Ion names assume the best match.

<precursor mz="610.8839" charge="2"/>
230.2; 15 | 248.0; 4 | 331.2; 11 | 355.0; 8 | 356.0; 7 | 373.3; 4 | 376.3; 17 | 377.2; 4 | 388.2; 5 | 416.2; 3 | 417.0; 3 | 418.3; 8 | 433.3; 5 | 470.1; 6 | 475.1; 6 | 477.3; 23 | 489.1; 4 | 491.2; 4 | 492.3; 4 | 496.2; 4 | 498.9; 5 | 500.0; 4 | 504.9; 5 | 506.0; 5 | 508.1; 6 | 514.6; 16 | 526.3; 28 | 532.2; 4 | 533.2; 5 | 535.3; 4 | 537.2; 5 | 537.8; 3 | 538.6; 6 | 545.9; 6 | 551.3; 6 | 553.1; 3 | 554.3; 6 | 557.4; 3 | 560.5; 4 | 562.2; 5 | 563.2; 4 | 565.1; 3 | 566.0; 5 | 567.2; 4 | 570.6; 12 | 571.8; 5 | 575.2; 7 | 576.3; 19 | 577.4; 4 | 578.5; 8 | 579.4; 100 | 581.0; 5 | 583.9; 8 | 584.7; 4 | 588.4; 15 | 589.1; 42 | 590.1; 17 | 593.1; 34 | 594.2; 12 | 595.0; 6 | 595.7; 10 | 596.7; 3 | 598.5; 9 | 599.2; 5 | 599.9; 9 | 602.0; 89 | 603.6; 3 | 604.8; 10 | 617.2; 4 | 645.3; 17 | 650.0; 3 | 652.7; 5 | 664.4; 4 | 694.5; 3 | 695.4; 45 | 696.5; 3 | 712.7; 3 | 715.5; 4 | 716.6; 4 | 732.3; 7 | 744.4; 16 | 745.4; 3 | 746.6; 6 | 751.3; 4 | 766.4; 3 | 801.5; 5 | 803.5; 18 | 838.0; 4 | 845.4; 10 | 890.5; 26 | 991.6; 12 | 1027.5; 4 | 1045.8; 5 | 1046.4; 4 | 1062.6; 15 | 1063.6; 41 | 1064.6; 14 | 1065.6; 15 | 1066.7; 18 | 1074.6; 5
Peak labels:
376.3	y1 +K(+229.16)
477.3	y2 +T
576.3	y3 +V
803.5	y5 +GK(+42.01)
890.5	y6 +S
331.2	b1 +(+229.16)-T
418.3	b2 +S
645.3	b4 +GK(+42.01)
744.4	b5 +V
845.4	b6 +T
602.0	precursor-H2O 2+
377.2	y1 iso1
577.4	y3 iso1
745.4	b5 iso1
Putative IDs:
1. (+229.16)-TSGK(+42.01)VTK(+229.16): 99%
Chemical formula: C48[13C]8H99N11[15N]2O16
Calculated monoisotopic mass: 1219.7542 Da
Mass error: -0.8 ppm
Matched intensity: 25%
From protein: Serine/arginine repetitive matrix protein 1 (SRRM1, Q8IYB3)
Protein's organism: Homo sapiens
Neutral mass: 1219.753 Da
Order taken from the database: G3-K4

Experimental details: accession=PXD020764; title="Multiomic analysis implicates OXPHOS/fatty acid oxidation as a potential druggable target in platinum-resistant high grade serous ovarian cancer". Organism: Homo sapiens. Recorded for this sample: material: cells; health: high grade serous ovarian cancer; extract: acetyl-lysine peptide enrichment (acetylome); multiplexed conditions: cell line pairs (platinum-sensitive and resistant), carboplatin 8 h, 24 h or vehicle, plus bridge channel. Enzyme: trypsin. MS instrument: Orbitrap Fusion | fragmentation: CID. Low-resolution MS/MS; allow 0.5 m/z on fragment masses.